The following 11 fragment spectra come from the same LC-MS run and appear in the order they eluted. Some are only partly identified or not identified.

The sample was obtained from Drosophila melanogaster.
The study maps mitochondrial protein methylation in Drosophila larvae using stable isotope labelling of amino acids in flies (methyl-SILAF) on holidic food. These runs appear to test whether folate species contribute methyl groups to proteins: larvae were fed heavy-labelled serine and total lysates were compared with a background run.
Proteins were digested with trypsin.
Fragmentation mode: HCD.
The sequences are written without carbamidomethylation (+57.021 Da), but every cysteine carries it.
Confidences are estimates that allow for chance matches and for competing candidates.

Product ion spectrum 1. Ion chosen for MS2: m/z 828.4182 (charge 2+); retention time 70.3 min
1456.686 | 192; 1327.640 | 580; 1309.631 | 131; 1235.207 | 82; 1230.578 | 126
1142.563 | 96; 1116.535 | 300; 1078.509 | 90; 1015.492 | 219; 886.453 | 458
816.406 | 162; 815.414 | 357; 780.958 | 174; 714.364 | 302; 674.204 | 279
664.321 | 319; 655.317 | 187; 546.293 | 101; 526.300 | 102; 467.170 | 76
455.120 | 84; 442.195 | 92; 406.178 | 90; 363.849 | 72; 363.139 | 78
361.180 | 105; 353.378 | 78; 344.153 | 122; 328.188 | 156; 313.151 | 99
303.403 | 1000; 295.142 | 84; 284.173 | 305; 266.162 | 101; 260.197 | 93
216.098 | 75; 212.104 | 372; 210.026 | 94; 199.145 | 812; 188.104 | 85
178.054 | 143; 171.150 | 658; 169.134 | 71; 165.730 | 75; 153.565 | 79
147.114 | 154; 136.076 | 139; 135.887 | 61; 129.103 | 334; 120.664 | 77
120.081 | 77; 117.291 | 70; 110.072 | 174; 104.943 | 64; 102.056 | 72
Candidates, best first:
  VVEPNTEATGMELHK with an M+1 precursor: 99%
Mods: none
Backbone bonds with an ion: 11 of 14
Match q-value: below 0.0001
Identified fragments:
b2 199.145
a2 171.150
y12 1327.640
y8 886.453
internal PN 212.104
y7 815.414
y1-H2O 129.103
y12++ 664.321
y2 284.173
y6 714.364
y10 1116.535
y9 1015.492
y13 1456.686
y12-H2O++ 655.317
H immonium 110.072
b3 328.188
y1 147.114
y12-H2O 1309.631
y11 1230.578
y4 526.300
y2-H2O 266.162
internal PNT 313.151
internal EPNT 442.195
internal NT-CO 188.104
internal PNT-H2O 295.142
internal NT 216.098
E immonium 102.056

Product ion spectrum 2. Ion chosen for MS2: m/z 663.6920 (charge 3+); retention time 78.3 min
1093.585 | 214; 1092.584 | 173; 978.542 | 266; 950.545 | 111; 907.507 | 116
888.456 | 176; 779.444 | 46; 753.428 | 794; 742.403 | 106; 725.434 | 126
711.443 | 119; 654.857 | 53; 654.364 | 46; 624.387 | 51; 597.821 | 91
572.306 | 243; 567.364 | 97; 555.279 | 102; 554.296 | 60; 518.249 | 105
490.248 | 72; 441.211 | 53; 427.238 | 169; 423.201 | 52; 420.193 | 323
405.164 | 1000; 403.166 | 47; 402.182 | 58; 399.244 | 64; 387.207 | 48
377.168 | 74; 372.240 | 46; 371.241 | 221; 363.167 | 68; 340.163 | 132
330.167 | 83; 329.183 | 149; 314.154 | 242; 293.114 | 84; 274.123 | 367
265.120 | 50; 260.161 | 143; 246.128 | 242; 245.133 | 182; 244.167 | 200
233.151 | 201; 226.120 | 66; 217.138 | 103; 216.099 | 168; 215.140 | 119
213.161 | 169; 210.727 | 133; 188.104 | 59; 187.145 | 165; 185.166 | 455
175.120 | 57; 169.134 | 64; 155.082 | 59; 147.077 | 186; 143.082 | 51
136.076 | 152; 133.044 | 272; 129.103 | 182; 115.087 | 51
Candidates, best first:
  VIYETGWDANKPIEKPK with an M+1 precursor: 65%
Identified fragments:
a2 185.166
y2 244.167
y1-H2O 129.103
y15++ 888.456
b2 213.161
Y immonium 136.076
y6 711.443
y13++ 742.403
y11-NH3++ 654.857
y11-H2O++ 654.364

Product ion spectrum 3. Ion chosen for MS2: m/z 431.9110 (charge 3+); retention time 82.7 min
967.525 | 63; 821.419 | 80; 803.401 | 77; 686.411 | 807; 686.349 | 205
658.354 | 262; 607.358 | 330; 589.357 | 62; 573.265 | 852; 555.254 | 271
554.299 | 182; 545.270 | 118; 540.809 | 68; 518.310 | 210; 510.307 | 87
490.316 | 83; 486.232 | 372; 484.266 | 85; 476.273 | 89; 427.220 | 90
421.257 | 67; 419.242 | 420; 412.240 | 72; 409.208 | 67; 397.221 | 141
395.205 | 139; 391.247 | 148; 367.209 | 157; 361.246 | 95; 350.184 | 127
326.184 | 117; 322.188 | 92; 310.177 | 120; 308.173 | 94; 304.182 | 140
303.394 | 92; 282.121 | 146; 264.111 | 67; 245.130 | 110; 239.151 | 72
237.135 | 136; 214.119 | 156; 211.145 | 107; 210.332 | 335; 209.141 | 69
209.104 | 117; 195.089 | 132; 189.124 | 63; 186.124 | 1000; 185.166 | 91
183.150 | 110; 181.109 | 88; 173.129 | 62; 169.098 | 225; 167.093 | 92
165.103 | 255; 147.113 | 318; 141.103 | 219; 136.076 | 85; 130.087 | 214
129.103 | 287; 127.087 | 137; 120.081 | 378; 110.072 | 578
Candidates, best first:
  NVLSGHPLDTIK: 99%
Mods: none
Error: +1.8 ppm
Backbone bonds with an ion: 8 of 11
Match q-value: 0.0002
Identified fragments:
a2 186.124
y6 686.411
H immonium 110.072
y1 147.113
y1-H2O 129.103
y1-NH3 130.087
b2 214.119
internal SGH 282.121
internal LSGH 395.205
b3-NH3 310.177
y3 361.246
internal PLDT 427.220
y4 476.273
y9++ 484.266
y7++ 412.240
y10++ 540.809
internal SGH-H2O 264.111
y9 967.525
y5 589.357

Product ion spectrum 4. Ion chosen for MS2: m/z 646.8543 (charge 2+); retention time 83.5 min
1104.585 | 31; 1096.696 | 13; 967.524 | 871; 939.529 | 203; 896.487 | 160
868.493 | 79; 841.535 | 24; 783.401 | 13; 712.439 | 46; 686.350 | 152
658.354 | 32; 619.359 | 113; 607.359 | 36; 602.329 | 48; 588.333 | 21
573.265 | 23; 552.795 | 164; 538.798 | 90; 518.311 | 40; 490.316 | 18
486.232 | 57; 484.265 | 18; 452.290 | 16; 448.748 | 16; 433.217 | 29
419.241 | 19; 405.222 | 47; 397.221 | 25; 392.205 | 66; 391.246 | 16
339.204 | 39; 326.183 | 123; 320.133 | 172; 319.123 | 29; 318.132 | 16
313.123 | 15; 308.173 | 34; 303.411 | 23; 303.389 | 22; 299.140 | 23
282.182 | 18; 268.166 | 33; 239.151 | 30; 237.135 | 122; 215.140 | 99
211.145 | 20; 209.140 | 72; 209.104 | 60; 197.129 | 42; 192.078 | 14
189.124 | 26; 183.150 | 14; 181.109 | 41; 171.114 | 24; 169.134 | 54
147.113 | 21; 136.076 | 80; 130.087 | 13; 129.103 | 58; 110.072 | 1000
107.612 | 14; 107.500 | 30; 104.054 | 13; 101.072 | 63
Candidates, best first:
  VRDDSLPLAHVA: 99%
Mods: none
Error: +4.3 ppm
Backbone bonds with an ion: 8 of 11
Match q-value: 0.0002
Identified fragments:
H immonium 110.072
b9 967.524
a9 939.529
b10++ 552.795
b8 896.487
b6 686.350
y3 326.183
internal HV 237.135
a8 868.493
internal HV-CO 209.140
b7++ 392.205
internal AH 209.104
b4 486.232
b11++ 602.329
internal AH-CO 181.109
internal PLAHV 518.311
y6 607.359
y3-H2O 308.173
a6 658.354
b10 1104.585
b2-NH3 239.151
y2 189.124
y4 397.221
y2-H2O 171.114
b5 573.265
internal LP 211.145
internal PLAH 419.241
internal PLA 282.182
b9++ 484.265
b8++ 448.748
internal LP-CO 183.150
b7 783.401

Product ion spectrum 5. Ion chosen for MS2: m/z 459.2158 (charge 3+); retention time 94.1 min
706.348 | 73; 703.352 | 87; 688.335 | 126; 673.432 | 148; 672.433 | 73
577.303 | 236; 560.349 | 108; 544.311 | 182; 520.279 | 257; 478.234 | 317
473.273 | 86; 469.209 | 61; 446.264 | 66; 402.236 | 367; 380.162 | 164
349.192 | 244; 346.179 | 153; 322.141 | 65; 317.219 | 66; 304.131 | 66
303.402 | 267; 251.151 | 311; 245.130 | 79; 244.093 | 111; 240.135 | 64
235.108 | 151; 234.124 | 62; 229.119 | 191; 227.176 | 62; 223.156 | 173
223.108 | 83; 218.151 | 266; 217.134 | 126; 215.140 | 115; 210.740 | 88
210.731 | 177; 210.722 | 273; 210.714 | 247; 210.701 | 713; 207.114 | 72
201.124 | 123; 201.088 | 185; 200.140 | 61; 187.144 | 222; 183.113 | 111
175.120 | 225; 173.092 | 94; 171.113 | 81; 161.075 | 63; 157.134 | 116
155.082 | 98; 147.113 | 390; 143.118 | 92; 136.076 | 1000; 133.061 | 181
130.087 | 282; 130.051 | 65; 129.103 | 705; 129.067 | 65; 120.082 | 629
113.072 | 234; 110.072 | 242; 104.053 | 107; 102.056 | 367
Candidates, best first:
  FSYAEAEVEMAK with an M+1 precursor: 99%
Mods: none
Backbone bonds with an ion: 8 of 11
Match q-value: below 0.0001
Identified fragments:
Y immonium 136.076
y1-H2O 129.103
F immonium 120.082
y1 147.113
E immonium 102.056
y4 478.234
y1-NH3 130.087
y2 218.151
y3 349.192
y5 577.303
b3-H2O 380.162
b2 235.108
y6-H2O 688.335
y2-NH3 201.124
M immonium 104.053
y6 706.348
a2 207.114
internal SYA-H2O 304.131
internal SYA 322.141
y2-H2O 200.140
b4 469.209

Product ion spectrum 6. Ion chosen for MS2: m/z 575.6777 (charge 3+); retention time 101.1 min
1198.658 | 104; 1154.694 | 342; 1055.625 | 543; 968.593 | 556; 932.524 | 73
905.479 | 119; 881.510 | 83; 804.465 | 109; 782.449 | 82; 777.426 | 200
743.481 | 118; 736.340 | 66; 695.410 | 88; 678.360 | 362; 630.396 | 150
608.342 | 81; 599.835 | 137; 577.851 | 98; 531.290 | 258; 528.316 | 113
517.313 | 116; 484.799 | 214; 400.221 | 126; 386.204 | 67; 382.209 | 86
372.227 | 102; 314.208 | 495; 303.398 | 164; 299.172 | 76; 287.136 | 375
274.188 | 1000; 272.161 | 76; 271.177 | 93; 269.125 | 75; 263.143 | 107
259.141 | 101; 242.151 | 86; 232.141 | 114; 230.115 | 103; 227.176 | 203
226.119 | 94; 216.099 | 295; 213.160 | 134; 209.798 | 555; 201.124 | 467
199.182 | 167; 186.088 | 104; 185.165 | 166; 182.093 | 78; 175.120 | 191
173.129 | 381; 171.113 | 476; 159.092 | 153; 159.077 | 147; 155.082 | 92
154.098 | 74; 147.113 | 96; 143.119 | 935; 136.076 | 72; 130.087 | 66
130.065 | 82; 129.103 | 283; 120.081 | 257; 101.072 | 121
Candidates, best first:
  AVTGGAIVSPQLIKDVR with an M+1 precursor: 99%
Mods: none
Backbone bonds with an ion: 11 of 16
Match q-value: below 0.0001
Identified fragments:
y2 274.188
a2 143.119
y8 968.593
y9 1055.625
b2 171.113
internal TGGA 287.136
y10 1154.694
internal TGG 216.099
y8++ 484.799
y1 175.120
y5 630.396
Q immonium 101.072
y6 743.481
y4 517.313
y9++ 528.316
internal GGA 186.088
y10++ 577.851
internal PQLIKD 695.410
internal GAI 242.151
internal GGAI 299.172
b3 272.161
b5 386.204

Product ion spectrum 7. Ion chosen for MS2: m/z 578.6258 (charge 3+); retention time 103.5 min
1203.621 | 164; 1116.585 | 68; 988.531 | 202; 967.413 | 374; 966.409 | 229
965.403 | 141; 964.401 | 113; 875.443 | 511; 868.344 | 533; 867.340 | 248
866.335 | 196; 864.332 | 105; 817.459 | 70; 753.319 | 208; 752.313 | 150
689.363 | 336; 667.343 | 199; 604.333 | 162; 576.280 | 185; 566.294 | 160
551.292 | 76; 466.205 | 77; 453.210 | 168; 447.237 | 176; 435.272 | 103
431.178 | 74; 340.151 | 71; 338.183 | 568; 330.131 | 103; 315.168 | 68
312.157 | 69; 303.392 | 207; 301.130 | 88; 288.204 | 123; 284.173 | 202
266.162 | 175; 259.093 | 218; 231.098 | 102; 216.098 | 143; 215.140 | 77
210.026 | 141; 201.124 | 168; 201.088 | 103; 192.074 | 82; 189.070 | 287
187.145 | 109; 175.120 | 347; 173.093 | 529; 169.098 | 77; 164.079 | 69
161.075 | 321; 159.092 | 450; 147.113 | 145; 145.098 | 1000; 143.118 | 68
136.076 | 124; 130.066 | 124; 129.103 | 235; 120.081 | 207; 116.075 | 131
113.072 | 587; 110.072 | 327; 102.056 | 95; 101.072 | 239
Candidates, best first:
  TAEEVSQIWLEYHK with an M+1 precursor: 99%
Mods: none
Backbone bonds with an ion: 11 of 13
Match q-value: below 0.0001
Identified fragments:
a2 145.098
b2 173.093
y6 875.443
W immonium 159.092
y5 689.363
H immonium 110.072
Q immonium 101.072
y1-H2O 129.103
y2 284.173
y7 988.531
y4 576.280
y3 447.237
y2-H2O 266.162
y9 1203.621
y1 147.113
Y immonium 136.076
internal AEE 330.131
E immonium 102.056
b4 431.178
internal VSQ 315.168
y8 1116.585

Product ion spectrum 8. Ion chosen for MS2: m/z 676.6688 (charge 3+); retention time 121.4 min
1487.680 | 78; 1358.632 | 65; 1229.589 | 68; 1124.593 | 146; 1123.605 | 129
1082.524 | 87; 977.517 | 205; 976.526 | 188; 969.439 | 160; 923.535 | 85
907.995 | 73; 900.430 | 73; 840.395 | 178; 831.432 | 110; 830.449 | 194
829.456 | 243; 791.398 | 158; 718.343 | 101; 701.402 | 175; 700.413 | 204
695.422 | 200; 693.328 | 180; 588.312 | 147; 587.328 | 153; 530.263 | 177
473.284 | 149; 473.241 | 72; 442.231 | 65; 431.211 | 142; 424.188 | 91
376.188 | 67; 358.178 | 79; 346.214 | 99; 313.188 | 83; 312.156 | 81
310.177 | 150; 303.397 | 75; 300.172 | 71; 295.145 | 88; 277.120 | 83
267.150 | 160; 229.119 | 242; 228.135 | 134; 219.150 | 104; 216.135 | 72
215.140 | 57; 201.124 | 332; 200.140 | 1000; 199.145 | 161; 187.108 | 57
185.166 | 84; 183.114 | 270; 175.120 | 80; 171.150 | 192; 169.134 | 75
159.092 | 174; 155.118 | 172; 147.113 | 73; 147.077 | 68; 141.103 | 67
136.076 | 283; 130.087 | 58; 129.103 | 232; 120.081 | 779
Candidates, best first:
  NLPSKEEFLEFYGYYK with an M+1 precursor: 99%
Mods: none
Backbone bonds with an ion: 12 of 15
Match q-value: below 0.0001
Identified fragments:
a2 200.140
F immonium 120.081
Y immonium 136.076
y1-H2O 129.103
y5 693.328
y6 840.395
y4 530.263
y7 969.439
y2 310.177
b2 228.135
internal PSKEEF 718.343
y8 1082.524
internal PSK 313.188
y11 1487.680
y1 147.113
y14++ 900.430
y3 473.241
y9 1229.589
y2-NH3++ 147.077
y10 1358.632
internal PSKE 442.231
y1-NH3 130.087

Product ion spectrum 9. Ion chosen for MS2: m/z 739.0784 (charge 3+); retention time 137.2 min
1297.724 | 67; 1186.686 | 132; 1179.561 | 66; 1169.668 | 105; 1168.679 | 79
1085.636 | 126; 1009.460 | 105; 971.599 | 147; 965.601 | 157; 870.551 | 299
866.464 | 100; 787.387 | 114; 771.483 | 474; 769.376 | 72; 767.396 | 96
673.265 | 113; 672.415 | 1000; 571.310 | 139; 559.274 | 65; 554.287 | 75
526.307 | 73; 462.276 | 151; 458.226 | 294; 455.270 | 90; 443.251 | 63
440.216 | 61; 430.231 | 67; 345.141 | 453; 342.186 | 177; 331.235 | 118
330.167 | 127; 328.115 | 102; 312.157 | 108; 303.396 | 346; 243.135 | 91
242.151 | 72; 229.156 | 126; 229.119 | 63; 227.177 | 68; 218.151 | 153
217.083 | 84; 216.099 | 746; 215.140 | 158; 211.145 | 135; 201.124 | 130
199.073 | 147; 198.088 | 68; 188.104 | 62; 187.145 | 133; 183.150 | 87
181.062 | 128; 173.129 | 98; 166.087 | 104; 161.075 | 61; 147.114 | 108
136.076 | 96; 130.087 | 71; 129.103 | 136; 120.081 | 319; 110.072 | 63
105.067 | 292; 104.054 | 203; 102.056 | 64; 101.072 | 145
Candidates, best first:
  SQELLDTLQTNTVVPIMLAK with an M+1 precursor: 99%
Mods: none
Backbone bonds with an ion: 15 of 19
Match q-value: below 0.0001
Identified fragments:
y6 672.415
b2 216.099
y7 771.483
b3 345.141
y8 870.551
b4 458.226
M immonium 104.054
internal PIM 342.186
internal TL 215.140
y2 218.151
y4 462.276
b2-NH3 199.073
y9 971.599
Q immonium 101.072
b5 571.310
y1-H2O 129.103
internal PI 211.145
internal TL-CO 187.145
y11 1186.686
y2-NH3 201.124
internal LDT 330.167
y10 1085.636
y3 331.235
b7 787.387
y1 147.114
internal LDT-H2O 312.157
y11-NH3 1169.668
b3-NH3 328.115
internal EL 243.135
internal PIML 455.270
internal PI-CO 183.150
internal DT 217.083
y11-H2O 1168.679
b5-NH3 554.287
internal PIMLA 526.307
b7-H2O 769.376
internal LQ 242.151
y1-NH3 130.087
internal LL 227.177
b2-H2O 198.088
a4 430.231
y12-NH3 1297.724
E immonium 102.056
internal LD 229.119
internal LLDT 443.251
a2 188.104
b4-H2O 440.216

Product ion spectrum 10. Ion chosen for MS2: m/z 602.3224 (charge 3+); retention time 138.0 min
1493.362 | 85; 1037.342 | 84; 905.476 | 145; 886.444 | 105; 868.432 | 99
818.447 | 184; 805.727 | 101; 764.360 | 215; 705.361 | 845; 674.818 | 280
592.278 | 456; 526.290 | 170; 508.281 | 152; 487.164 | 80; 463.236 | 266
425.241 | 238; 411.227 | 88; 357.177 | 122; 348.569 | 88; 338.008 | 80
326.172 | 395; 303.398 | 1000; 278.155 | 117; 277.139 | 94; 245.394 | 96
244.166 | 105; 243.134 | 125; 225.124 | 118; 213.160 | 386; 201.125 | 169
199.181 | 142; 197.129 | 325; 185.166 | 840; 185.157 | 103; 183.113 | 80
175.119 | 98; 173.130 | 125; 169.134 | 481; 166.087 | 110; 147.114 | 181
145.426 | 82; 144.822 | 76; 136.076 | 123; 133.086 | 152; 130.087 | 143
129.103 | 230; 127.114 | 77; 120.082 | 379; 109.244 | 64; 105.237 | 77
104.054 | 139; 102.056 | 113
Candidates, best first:
  IVPVEVTCSLLENAMK with an M+2 precursor: 99%
Mods: only the fixed ones
Backbone bonds with an ion: 8 of 15
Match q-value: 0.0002
Identified fragments:
y6 705.361
a2 185.166
y5 592.278
internal PVE 326.172
b2 213.160
y4 463.236
internal VPVE 425.241
y1-H2O 129.103
y7 818.447
y1 147.114
internal PVEVT 526.290
y8 905.476
y1-NH3 130.087
M immonium 104.054
internal LEN 357.177
y2 278.155
E immonium 102.056

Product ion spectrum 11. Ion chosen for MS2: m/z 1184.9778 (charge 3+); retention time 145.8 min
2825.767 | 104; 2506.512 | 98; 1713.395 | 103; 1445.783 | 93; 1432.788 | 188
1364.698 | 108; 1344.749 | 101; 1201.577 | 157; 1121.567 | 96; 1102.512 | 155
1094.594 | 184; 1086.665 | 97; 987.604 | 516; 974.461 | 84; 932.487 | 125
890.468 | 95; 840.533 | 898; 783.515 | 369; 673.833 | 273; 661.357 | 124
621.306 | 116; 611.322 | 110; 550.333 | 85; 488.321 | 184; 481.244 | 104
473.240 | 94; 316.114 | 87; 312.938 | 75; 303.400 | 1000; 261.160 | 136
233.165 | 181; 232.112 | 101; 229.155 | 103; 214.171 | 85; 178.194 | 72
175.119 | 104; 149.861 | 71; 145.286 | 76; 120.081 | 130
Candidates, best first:
  GSLFYAPTIVTDVPPSAQLYSEEVFGPVVSIIR with an M+1 precursor: 90%
Mods: none
Backbone bonds with an ion: 8 of 32
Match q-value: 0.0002
Identified fragments:
y8 840.533
y9 987.604
y7 783.515
y20++ 1094.594
y4 488.321
internal LF-CO 233.165
internal LF 261.160
F immonium 120.081
b9-H2O 932.487
b6-H2O 621.306
b13 1364.698
y1 175.119
internal PPSAQ 481.244
y12 1344.749
y10 1086.665